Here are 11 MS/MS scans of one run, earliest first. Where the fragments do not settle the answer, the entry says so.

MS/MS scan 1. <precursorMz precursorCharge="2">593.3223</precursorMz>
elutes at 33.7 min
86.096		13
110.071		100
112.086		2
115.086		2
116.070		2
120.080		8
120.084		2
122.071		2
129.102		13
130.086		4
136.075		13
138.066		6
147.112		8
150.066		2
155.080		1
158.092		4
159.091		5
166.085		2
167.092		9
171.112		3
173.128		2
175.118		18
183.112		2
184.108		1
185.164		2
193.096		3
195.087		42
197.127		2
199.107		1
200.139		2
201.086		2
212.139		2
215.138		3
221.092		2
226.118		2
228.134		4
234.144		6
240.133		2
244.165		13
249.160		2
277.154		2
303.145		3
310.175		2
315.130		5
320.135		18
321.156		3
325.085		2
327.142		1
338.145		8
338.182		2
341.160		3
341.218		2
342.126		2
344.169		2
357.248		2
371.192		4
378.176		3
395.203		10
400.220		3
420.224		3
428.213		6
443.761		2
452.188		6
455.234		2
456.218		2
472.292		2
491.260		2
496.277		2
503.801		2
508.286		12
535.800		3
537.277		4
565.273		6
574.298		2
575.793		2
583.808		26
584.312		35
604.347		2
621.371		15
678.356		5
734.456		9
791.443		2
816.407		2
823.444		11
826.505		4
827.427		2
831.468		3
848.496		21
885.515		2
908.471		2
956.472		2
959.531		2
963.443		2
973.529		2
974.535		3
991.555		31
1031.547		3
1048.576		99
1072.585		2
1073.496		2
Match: HGE[Methyl]NLLLGYR
Estimated confidence: 90%
Next best: -
Elemental formula: C53H84N16O15
Assignments: 86.10 (imm. L/I); 110.07 (imm. H); 112.09 (imm. R-17); 136.08 (imm. Y); 158.09 (y1-17); 167.09 (a2); 171.11 (internal-LG); 175.12 (y1); 193.10 (internal-GY-28); 195.09 (b2); 200.14 (internal-NL-28); 201.09 (internal-GE[Methyl]); 221.09 (internal-GY); 228.13 (internal-NL); 315.13 (internal-GE[Methyl]N); 320.14 (b3-18); 321.16 (y2-17); 338.15 (b3); 338.18 (y2); 341.22 (internal-NLL); 371.19 (internal-E[Methyl]NL); 378.18 (y3-17); 395.20 (y3); 428.21 (internal-GE[Methyl]NL); 452.19 (b4); 491.26 (y4-17); 496.28 (y8^2+); 508.29 (y4); 537.28 (a5); 565.27 (b5); 584.31 (precursor-18^2+); 604.35 (y5-17); 621.37 (y5); 678.36 (b6); 734.46 (y6); 791.44 (b7); 831.47 (y7-17); 848.50 (y7); 974.54 (y8-17); 991.56 (y8); 1031.55 (y9-17); 1048.58 (y9)

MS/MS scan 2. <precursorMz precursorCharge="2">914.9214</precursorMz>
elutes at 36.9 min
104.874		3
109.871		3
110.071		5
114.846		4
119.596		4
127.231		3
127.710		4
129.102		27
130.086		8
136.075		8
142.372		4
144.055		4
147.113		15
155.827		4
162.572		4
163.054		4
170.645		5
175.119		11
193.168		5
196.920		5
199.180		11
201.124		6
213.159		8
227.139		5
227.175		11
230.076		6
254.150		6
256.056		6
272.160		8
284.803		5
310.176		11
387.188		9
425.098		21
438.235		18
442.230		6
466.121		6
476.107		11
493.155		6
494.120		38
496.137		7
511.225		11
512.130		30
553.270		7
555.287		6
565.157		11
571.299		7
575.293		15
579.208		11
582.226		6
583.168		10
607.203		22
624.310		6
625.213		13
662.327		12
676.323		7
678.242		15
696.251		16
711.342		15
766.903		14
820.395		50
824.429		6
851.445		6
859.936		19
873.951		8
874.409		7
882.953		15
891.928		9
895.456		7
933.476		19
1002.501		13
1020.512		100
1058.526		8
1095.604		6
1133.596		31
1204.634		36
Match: TGC[Trioxidation]DSLAISIGTSHGAYK
Estimated confidence: 85%
Next best: -
Elemental formula: C75H121N21O30S
Assignments: 110.07 (imm. H); 129.10 (y1-18); 130.09 (y1-17); 136.08 (imm. Y); 147.11 (y1); 201.12 (internal-SL); 254.15 (internal-SLA-18); 272.16 (internal-SLA); 310.18 (y2); 387.19 (internal-DSLA); 425.10 (b4); 438.24 (y4); 494.12 (b5-18); 512.13 (b5); 575.29 (y5); 607.20 (b6-18); 625.21 (b6); 662.33 (y6); 678.24 (b7-18); 696.25 (b7); 820.40 (y8); 933.48 (y9); 1002.50 (y10-18); 1020.51 (y10); 1133.60 (y11); 1204.63 (y12)

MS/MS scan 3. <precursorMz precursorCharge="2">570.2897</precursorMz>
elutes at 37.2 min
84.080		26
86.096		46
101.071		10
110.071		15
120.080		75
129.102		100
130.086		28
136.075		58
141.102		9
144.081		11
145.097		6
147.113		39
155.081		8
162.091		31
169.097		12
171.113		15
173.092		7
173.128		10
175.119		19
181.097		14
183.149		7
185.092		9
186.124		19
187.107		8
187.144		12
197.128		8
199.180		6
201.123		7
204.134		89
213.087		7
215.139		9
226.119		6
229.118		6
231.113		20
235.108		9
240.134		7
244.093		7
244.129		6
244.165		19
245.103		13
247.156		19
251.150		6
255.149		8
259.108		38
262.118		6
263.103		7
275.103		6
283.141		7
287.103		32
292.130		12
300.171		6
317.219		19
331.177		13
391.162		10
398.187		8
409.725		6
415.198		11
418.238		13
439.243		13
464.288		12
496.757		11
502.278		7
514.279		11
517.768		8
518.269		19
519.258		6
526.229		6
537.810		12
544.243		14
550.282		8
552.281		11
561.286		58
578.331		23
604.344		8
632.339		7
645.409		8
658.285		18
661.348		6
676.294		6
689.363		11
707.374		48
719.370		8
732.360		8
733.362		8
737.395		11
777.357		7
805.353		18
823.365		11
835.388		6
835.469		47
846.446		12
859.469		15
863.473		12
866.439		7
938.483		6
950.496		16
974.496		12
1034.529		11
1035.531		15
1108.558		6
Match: [Acetyl]-FDKENFLGK
Estimated confidence: 85%
Next best: -
Elemental formula: C53H78N12O16
Assignments: 84.08 (imm. K-17); 86.10 (imm. L/I); 120.08 (imm. F); 129.10 (y1-18); 130.09 (y1-17); 147.11 (y1); 162.09 (a1); 171.11 (internal-LG); 186.12 (y2-18); 187.11 (y2-17); 204.13 (y2); 244.09 (internal-EN); 244.13 (internal-DK); 262.12 (internal-NF); 287.10 (b2-18); 317.22 (y3); 391.16 (internal-ENF); 409.73 (y7-17^2+); 415.20 (b3-18); 418.24 (y7^2+); 464.29 (y4); 519.26 (internal-KENF); 544.24 (b4-18); 561.29 (precursor-18^2+); 578.33 (y5); 658.29 (b5-18); 676.29 (b5); 689.36 (y6-18); 707.37 (y6); 805.35 (b6-18); 823.37 (b6); 835.47 (y7); 950.50 (y8)

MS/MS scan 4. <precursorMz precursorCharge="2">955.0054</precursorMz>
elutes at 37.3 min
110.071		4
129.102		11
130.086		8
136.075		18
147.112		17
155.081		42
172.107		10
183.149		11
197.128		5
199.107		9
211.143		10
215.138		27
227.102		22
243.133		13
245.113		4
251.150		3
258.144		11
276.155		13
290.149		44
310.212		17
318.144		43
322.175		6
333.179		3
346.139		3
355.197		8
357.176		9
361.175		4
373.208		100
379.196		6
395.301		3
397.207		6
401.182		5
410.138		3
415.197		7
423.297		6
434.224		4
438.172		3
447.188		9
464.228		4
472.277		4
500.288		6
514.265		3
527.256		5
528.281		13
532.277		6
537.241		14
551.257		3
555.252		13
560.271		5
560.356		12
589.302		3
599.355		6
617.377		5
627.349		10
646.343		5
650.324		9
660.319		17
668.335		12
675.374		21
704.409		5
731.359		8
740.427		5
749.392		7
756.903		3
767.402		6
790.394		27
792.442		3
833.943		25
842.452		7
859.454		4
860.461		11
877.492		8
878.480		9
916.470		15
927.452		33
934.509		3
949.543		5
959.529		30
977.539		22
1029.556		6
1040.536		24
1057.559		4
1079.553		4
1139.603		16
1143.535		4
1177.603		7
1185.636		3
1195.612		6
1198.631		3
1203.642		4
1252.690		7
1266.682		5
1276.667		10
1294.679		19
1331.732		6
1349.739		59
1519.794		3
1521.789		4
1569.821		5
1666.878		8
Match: not identified

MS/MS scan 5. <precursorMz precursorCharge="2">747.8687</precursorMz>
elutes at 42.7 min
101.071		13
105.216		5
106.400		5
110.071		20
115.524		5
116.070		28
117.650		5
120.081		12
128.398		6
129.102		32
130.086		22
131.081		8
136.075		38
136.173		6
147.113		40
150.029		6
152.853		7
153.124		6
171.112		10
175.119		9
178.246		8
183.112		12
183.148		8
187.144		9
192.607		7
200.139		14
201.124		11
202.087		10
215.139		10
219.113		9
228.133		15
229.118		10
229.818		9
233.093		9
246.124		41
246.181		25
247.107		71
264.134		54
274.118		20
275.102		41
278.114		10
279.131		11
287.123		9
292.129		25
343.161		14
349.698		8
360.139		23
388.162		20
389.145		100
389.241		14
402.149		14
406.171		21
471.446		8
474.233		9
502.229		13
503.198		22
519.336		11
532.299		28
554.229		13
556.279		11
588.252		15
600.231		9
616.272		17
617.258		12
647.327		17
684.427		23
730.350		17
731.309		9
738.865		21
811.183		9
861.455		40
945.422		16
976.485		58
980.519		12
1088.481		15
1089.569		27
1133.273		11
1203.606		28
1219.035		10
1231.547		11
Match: QYNLDITDE[Methyl]E[Methyl]VK
Estimated confidence: 90%
Next best: -
Elemental formula: C65H103N15O25
Assignments: 101.07 (a1); 129.10 (y1-18); 130.09 (y1-17); 136.08 (imm. Y); 147.11 (y1); 187.14 (internal-IT-28); 200.14 (internal-NL-28); 201.12 (internal-LD-28); 215.14 (internal-IT); 228.13 (internal-NL); 229.12 (internal-LD); 246.18 (y2); 264.13 (a2); 274.12 (b2-18); 275.10 (b2-17); 278.11 (internal-YN); 287.12 (internal-E[Methyl]E[Methyl]); 292.13 (b2); 343.16 (internal-NLD); 360.14 (internal-TDE[Methyl]); 388.16 (b3-18); 389.15 (b3-17); 389.24 (y3); 402.15 (internal-DE[Methyl]E[Methyl]); 406.17 (b3); 502.23 (b4-17); 503.20 (internal-TDE[Methyl]E[Methyl]); 532.30 (y4); 616.27 (b5-18); 617.26 (b5-17); 647.33 (y5); 738.87 (precursor-18^2+); 861.46 (y7); 945.42 (b8-18); 976.49 (y8); 1088.48 (b9-18); 1089.57 (y9); 1203.61 (y10); 1231.55 (b10-18)

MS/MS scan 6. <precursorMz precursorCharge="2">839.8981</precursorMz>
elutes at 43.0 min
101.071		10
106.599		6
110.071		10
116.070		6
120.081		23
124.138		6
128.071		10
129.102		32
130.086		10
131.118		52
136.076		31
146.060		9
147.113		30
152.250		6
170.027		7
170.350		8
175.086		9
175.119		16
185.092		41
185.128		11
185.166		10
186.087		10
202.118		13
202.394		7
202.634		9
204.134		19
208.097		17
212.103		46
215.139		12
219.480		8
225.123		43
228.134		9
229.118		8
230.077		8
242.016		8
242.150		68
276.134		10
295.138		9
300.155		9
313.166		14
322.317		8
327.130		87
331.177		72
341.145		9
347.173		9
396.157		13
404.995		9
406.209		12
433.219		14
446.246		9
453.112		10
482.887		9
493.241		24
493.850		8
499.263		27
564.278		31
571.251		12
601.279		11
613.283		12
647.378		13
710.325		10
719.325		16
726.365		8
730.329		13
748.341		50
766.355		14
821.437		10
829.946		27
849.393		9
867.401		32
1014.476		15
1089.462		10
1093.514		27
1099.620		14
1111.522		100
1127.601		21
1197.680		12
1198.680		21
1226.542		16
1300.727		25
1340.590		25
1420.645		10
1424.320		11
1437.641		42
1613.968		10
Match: LQPNDPFTWASGW[Dioxidation]K
Estimated confidence: 70%
Next best: LQPNDPFTW[Dioxidation]ASGWK, probability 15%
Assignments for the leading candidate: 101.07 (imm. Q); 120.08 (imm. F); 129.10 (y1-18); 130.09 (y1-17); 147.11 (y1); 225.12 (b2-17); 242.15 (b2); 327.13 (internal-PND); 347.17 (y2-18); 571.25 (internal-PNDPF); 710.33 (y12-18^2+); 719.33 (y12^2+); 748.34 (y6-18); 766.36 (y6); 849.39 (y7-18); 867.40 (y7); 1014.48 (y8); 1093.51 (y9-18); 1111.52 (y9); 1226.54 (y10); 1340.59 (y11); 1437.64 (y12)

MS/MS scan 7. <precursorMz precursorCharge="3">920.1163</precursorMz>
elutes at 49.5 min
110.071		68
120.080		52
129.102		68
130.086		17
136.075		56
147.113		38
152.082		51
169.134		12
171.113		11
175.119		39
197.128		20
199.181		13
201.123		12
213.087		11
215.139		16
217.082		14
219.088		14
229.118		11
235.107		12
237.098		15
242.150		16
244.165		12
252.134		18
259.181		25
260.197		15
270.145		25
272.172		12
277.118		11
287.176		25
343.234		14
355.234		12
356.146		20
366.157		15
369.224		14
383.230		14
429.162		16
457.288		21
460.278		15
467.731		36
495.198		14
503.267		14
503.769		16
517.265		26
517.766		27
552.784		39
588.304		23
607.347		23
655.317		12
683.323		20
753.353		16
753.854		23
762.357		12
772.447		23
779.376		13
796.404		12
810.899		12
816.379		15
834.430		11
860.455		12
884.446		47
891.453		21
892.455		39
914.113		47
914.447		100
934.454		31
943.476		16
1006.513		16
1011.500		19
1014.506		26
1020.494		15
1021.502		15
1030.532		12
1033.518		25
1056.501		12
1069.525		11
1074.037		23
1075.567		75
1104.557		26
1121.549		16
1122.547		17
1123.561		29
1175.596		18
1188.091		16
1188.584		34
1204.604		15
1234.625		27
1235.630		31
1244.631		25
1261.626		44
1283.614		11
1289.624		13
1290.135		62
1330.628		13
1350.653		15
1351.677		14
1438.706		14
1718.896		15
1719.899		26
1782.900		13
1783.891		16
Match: [Carbamyl]-HGFEVGVRPGAC[Carbamidomethyl]VDLTEGLC[Carbamidomethyl]LC[Carbamidomethyl]LR
Estimated confidence: 30%
Next best: -
Assignments: 110.07 (imm. H); 120.08 (imm. F); 175.12 (y1); 753.85 (b14-18^2+); 834.43 (y6); 891.45 (y7); 914.11 (precursor-18^3+); 914.45 (precursor-18^3+ isotope); 1020.49 (y8); 1021.50 (y8 isotope); 1121.55 (y9); 1122.55 (y9 isotope); 1234.63 (y10); 1235.63 (y10 isotope); 1289.62 (y23^2+)

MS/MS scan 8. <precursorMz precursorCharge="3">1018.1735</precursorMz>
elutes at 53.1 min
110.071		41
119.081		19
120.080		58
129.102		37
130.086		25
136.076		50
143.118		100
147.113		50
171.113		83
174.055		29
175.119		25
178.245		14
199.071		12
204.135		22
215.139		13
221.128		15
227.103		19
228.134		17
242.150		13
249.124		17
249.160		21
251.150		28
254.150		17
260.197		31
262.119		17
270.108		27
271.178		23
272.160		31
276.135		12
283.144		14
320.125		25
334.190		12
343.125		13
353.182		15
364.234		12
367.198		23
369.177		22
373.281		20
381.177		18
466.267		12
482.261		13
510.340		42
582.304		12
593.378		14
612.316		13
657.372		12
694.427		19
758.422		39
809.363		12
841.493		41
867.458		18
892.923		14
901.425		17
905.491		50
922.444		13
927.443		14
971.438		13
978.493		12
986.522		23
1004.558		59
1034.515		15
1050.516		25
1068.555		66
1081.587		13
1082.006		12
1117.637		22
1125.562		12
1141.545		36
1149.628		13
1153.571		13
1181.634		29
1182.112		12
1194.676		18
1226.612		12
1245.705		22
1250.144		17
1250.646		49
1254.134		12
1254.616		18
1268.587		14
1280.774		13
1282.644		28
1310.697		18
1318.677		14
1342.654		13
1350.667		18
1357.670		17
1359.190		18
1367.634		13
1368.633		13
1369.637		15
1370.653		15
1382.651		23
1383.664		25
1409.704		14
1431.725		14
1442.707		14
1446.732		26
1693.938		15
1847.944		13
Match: GLTW[Dioxidation]GGSFFRPEATGFGALYFTM[Oxidation]HLLK
Estimated confidence: 80%
Next best: -
Assignments: 110.07 (imm. H); 120.08 (imm. F); 129.10 (y1-18); 130.09 (y1-17); 136.08 (imm. Y); 143.12 (a2); 147.11 (y1); 171.11 (b2); 242.15 (internal-GAL); 254.15 (b3-18); 260.20 (y2); 262.12 (internal-GFG); 272.16 (b3); 276.14 (internal-FGA); 364.23 (internal-HLL); 373.28 (y3); 510.34 (y4); 593.38 (y5-64); 657.37 (y5); 694.43 (y6-64); 758.42 (y6); 841.49 (y7-64); 905.49 (y7); 1004.56 (y8-64); 1068.56 (y8); 1117.64 (y9-64); 1141.55 (b10); 1181.63 (y9); 1245.71 (y11-64); 1367.63 (b12); 1368.63 (b12 isotope); 1369.64 (b12 2nd isotope)

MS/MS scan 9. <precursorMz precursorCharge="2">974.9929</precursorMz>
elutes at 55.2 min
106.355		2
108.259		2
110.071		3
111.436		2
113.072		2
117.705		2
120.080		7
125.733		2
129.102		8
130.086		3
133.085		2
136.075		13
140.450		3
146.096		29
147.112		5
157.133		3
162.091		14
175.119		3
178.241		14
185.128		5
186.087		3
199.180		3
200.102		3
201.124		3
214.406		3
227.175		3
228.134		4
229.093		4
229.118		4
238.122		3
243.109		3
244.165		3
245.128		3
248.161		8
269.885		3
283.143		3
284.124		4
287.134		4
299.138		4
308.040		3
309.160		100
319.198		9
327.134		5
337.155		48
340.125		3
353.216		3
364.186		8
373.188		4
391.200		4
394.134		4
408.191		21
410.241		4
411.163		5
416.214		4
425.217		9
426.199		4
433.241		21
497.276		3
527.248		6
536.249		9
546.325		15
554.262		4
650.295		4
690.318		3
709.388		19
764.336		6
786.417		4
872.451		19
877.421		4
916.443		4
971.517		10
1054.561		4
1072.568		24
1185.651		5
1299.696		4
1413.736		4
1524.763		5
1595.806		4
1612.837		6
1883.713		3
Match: [Delta:H(2)C(2)]-YFAQNNITVYYINATK
Estimated confidence: 85%
Next best: -
Assignments: 120.08 (imm. F); 129.10 (y1-18); 130.09 (y1-17); 136.08 (imm. Y); 147.11 (y1); 162.09 (a1); 186.09 (internal-NA); 200.10 (internal-AQ); 201.12 (internal-TV); 228.13 (internal-NI); 229.09 (internal-NN); 243.11 (internal-QN); 248.16 (y2); 287.13 (internal-NAT); 299.14 (internal-YY-28); 309.16 (a2); 319.20 (y3); 327.13 (internal-YY); 337.16 (b2); 364.19 (internal-TVY); 391.20 (internal-YIN); 408.19 (b3); 416.21 (y4-17); 426.20 (internal-VYY); 433.24 (y4); 527.25 (internal-TVYY); 536.25 (b4); 546.33 (y5); 554.26 (internal-YYIN); 650.30 (b5); 709.39 (y6); 764.34 (b6); 872.45 (y7); 877.42 (b7); 971.52 (y8); 1054.56 (y9-18); 1072.57 (y9); 1185.65 (y10); 1299.70 (y11); 1413.74 (y12); 1524.76 (y13-17); 1595.81 (y14-17); 1612.84 (y14)

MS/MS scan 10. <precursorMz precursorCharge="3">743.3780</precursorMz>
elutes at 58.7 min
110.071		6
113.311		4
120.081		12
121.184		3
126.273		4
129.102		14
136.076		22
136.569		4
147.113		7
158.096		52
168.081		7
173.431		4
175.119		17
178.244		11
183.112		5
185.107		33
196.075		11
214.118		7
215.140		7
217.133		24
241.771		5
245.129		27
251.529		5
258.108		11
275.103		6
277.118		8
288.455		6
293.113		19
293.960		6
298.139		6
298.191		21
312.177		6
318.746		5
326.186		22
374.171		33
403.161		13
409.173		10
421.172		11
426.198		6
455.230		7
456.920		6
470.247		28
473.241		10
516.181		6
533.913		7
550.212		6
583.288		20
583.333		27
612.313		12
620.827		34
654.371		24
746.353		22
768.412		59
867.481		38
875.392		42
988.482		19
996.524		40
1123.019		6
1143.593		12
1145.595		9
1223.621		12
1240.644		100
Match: [Delta:H(2)C(2)]-WLEQYEIPFEVNALSAHR
Estimated confidence: 90%
Next best: -
Assignments: 110.07 (imm. H); 120.08 (imm. F); 136.08 (imm. Y); 175.12 (y1); 185.11 (a1); 214.12 (internal-VN); 217.13 (internal-PF-28); 245.13 (internal-PF); 258.11 (internal-EQ); 275.10 (internal-YE-18); 277.12 (internal-FE); 293.11 (internal-YE); 298.19 (a2); 312.18 (y2); 326.19 (b2); 374.17 (internal-PFE); 403.16 (internal-EQY-18); 421.17 (internal-EQY); 455.23 (b3); 470.25 (y4); 473.24 (internal-PFEV); 550.21 (internal-EQYE); 583.29 (b4); 583.33 (y5); 612.31 (y11-17^2+); 620.83 (y11^2+); 654.37 (y6); 746.35 (b5); 768.41 (y7); 867.48 (y8); 875.39 (b6); 988.48 (b7); 996.52 (y9); 1143.59 (y10); 1223.62 (y11-17); 1240.64 (y11)

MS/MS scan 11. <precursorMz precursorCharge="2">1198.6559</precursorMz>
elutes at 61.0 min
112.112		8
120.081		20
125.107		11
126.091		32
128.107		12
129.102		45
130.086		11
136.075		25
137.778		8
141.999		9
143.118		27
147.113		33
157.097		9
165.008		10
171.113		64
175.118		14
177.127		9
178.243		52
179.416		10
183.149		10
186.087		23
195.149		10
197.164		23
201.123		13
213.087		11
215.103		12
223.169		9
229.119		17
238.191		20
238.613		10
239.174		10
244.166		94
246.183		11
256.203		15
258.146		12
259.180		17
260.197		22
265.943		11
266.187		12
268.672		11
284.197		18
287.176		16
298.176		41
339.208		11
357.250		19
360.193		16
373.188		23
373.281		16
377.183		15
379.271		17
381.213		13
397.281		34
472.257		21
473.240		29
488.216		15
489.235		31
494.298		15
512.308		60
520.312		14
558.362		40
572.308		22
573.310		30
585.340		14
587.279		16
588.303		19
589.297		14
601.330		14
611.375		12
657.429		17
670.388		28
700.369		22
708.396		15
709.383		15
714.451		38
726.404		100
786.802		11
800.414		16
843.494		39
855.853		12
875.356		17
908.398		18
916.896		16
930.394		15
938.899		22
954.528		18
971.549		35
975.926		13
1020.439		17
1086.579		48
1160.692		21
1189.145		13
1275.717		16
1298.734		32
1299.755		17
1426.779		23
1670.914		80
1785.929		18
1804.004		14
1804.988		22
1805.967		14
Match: [Acetyl]-KILDVDPFQVLDQEGVGQLIK
Estimated confidence: 85%
Next best: K[Acetyl]ILDVDPFQVLDQEGVGQLIK, probability 5%
Elemental formula: C109H178N26O34
Assignments for the leading candidate: 120.08 (imm. F); 129.10 (y1-18); 130.09 (y1-17); 143.12 (a1); 147.11 (y1); 157.10 (internal-GV); 171.11 (b1); 186.09 (internal-GQ); 201.12 (internal-LD-28); 213.09 (internal-DP); 215.10 (internal-DV); 229.12 (internal-LD); 256.20 (a2); 260.20 (y2); 266.19 (b2-18); 284.20 (b2); 373.19 (internal-PFQ); 373.28 (y3); 379.27 (b3-18); 397.28 (b3); 472.26 (internal-PFQV); 488.22 (internal-DPFQ); 494.30 (b4-18); 512.31 (b4); 558.36 (y5); 585.34 (internal-PFQVL); 611.38 (b5); 657.43 (y6); 700.37 (internal-PFQVLD); 708.40 (b6-18); 709.38 (b6-17); 714.45 (y7); 726.40 (b6); 843.49 (y8); 954.53 (y9-17); 971.55 (y9); 1086.58 (y10); 1298.73 (y12); 1426.78 (y13); 1670.91 (y15); 1785.93 (y16)

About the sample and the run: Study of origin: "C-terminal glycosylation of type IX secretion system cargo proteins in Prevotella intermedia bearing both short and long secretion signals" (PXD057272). Source species: Prevotella intermedia ATCC 25611 = DSM 20706. Sample details: strain: ATCC 25611; medium: brain-heart infusion and tryptic soy broth with hemin, vitamin K and cysteine; time: 24 h growth. Peptides were produced with trypsin as the protease. Acquisition was done on Orbitrap Fusion Lumos.